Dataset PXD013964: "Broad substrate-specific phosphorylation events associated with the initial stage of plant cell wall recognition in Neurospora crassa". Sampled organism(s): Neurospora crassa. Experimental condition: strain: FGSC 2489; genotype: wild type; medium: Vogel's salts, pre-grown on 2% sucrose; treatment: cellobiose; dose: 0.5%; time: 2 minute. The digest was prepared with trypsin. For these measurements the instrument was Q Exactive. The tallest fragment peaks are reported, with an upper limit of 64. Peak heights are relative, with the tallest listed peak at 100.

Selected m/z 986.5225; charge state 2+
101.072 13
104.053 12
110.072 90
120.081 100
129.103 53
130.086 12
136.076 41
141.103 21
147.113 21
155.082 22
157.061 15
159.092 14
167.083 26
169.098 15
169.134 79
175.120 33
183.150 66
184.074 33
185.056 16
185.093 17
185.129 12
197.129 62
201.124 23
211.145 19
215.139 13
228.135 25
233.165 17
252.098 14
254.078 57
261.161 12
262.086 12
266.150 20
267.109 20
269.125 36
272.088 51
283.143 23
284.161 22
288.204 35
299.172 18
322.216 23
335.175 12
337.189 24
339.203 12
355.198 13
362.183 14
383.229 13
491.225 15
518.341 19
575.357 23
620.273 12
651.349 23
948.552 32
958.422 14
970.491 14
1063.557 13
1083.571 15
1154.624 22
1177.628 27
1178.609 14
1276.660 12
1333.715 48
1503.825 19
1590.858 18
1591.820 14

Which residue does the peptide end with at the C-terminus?
Arginine [R].

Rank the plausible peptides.
NGPISGIGVNDALISELFR, 90%

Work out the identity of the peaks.
y1 175.120, y5 651.349, y8 948.552, y10 1177.628, y12 1333.715, y14 1503.825, y15 1590.858, b3 269.125, b3-NH3 252.098, internal-GIG 228.135, internal-GPIS 355.198, immonium F 120.081

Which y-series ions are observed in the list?
y1, y5, y8, y10, y12, y14 and y15.

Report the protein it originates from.
Nitrogen metabolite repression protein nmr (nmr, P23762), residues 139 to 157.